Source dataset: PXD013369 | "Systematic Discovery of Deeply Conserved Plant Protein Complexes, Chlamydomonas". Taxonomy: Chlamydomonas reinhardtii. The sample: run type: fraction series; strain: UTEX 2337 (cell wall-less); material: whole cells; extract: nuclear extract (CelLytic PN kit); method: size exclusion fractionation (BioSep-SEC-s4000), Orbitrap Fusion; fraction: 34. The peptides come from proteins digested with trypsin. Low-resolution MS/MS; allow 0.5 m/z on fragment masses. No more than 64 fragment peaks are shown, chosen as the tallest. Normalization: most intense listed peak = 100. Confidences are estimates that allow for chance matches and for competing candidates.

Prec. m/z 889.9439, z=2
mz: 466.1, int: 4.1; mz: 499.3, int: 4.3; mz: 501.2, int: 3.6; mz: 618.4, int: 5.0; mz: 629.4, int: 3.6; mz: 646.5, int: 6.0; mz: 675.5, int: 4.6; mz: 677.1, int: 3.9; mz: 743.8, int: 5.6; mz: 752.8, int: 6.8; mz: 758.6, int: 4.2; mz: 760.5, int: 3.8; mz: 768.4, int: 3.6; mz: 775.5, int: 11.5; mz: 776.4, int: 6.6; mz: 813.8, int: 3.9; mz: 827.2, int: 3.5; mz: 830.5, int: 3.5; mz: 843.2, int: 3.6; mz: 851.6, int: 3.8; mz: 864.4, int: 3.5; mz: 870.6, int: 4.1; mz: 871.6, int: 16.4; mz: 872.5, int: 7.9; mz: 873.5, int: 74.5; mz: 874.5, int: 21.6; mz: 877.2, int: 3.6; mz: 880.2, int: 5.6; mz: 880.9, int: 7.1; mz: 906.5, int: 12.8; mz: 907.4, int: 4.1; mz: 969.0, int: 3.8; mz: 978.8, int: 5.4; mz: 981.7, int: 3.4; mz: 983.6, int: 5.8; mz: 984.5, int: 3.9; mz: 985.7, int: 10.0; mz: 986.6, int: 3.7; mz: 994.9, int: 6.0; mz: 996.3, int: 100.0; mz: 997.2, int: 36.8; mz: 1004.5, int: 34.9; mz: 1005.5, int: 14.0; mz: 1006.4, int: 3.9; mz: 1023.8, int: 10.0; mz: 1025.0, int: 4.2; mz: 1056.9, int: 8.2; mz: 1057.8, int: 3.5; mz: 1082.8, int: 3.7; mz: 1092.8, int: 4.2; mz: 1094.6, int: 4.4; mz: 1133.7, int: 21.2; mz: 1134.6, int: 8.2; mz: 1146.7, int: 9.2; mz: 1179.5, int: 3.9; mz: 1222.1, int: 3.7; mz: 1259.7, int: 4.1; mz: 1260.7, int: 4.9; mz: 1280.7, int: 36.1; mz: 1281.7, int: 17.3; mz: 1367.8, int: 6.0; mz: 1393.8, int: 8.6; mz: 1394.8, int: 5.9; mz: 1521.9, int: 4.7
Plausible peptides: {"KEQIFEMPTGGAAIMR": "confident"}
Mods: none
Elemental formula: C77H127N21O23S2
Explained intensity: 45%
Cleavages seen: 7 of 15
Organism: Chlamydomonas reinhardtii
Neutral mass: 1777.873 Da
Residues whose order the peaks leave open: K1-E2, P8-T9, G10-R16
Assigned peaks:
mz: 466.1, int: 4.1 = ?; mz: 499.3, int: 4.3 = b4; mz: 501.2, int: 3.6 = ?; mz: 618.4, int: 5.0 = ?; mz: 629.4, int: 3.6 = b5-NH3; mz: 646.5, int: 6.0 = b5; mz: 675.5, int: 4.6 = y7; mz: 677.1, int: 3.9 = ?; mz: 743.8, int: 5.6 = ?; mz: 752.8, int: 6.8 = ?; mz: 758.6, int: 4.2 = ?; mz: 760.5, int: 3.8 = ?; mz: 768.4, int: 3.6 = ?; mz: 775.5, int: 11.5 = b6; mz: 776.4, int: 6.6 = ?; mz: 813.8, int: 3.9 = ?; mz: 827.2, int: 3.5 = ?; mz: 830.5, int: 3.5 = ?; mz: 843.2, int: 3.6 = ?; mz: 851.6, int: 3.8 = ?; mz: 864.4, int: 3.5 = ?; mz: 870.6, int: 4.1 = ?; mz: 871.6, int: 16.4 = ?; mz: 872.5, int: 7.9 = ?; mz: 873.5, int: 74.5 = y9; mz: 874.5, int: 21.6 = y9 isotope; mz: 877.2, int: 3.6 = ?; mz: 880.2, int: 5.6 = ?; mz: 880.9, int: 7.1 = ?; mz: 906.5, int: 12.8 = b7; mz: 907.4, int: 4.1 = b7 isotope; mz: 969.0, int: 3.8 = ?; mz: 978.8, int: 5.4 = ?; mz: 981.7, int: 3.4 = ?; mz: 983.6, int: 5.8 = ?; mz: 984.5, int: 3.9 = ?; mz: 985.7, int: 10.0 = ?; mz: 986.6, int: 3.7 = ?; mz: 994.9, int: 6.0 = ?; mz: 996.3, int: 100.0 = ?; mz: 997.2, int: 36.8 = ?; mz: 1004.5, int: 34.9 = y10; mz: 1005.5, int: 14.0 = y10 isotope; mz: 1006.4, int: 3.9 = ?; mz: 1023.8, int: 10.0 = ?; mz: 1025.0, int: 4.2 = ?; mz: 1056.9, int: 8.2 = ?; mz: 1057.8, int: 3.5 = ?; mz: 1082.8, int: 3.7 = ?; mz: 1092.8, int: 4.2 = ?; mz: 1094.6, int: 4.4 = ?; mz: 1133.7, int: 21.2 = y11; mz: 1134.6, int: 8.2 = y11 isotope; mz: 1146.7, int: 9.2 = ?; mz: 1179.5, int: 3.9 = ?; mz: 1222.1, int: 3.7 = ?; mz: 1259.7, int: 4.1 = ?; mz: 1260.7, int: 4.9 = ?; mz: 1280.7, int: 36.1 = y12; mz: 1281.7, int: 17.3 = y12 isotope; mz: 1367.8, int: 6.0 = ?; mz: 1393.8, int: 8.6 = y13; mz: 1394.8, int: 5.9 = y13 isotope; mz: 1521.9, int: 4.7 = y14